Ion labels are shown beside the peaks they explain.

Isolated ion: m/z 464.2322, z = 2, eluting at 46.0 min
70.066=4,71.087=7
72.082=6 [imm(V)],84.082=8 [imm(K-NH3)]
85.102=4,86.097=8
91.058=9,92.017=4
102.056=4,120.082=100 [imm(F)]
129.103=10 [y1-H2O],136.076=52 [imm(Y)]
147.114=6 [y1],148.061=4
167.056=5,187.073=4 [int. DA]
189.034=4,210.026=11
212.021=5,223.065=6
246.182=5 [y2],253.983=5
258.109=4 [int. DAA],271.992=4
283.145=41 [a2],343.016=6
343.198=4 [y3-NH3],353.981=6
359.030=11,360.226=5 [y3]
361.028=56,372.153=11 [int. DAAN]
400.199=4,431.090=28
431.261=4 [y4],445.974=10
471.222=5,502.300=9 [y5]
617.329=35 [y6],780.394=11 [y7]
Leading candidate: FYDAANVK
Reliability: near certain
PTMs: none
Intensity explained: 60%
Measured neutral mass: 926.450 Da
Order taken from the database: none

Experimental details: Protease: trypsin. The data come from Q Exactive.